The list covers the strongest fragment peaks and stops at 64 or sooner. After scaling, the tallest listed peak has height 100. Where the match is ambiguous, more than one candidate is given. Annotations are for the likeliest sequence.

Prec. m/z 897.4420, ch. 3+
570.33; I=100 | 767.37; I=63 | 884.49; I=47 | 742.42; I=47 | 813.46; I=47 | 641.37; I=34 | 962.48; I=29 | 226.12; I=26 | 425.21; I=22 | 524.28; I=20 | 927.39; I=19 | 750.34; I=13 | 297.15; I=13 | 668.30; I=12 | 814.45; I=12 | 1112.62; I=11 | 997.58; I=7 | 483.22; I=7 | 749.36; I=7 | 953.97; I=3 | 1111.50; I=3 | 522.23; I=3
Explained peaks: y5+ at 570.33, y6+ at 641.37, y7+ at 742.42, y8+ at 813.46, y9+ at 884.49, y10+ at 997.58, y11+ at 1112.62, y19++ at 962.48, b6+ at 668.30, b7+ at 767.37, y19-NH3++ at 953.97, b5-H2O+ at 522.23, b7-H2O+ at 749.36, b7-NH3+ at 750.34, internal PQ at 226.12, internal PQA at 297.15, internal PQAQ at 425.21, internal PQAAD at 483.22, internal PQAQV at 524.28
Suggested sequence: ENPQAQVPQAADSNQDLAATAPGQLR, probability 90%
Monoisotopic mass: 2689.3056 Da
Mass error: -0.5 ppm
Matched intensity: 94%
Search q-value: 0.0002
From protein: Ribonucleoside-diphosphate reductase (nrdA, Q88NM8)
Position in protein: 8-33
Observed mass: 2689.304 Da
Stretches of unproven order: E1-Q6, P8-Q15, P22-R26

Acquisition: The sample is from Pseudomonas putida KT2440. Sample conditions: strain: PaW85 (KT2440 isogenic); material: whole cells; genotype: truA deletion; medium: M9 glucose + casamino acids; time: mid-log phase. Digest: trypsin. Data acquired on LTQ Orbitrap XL.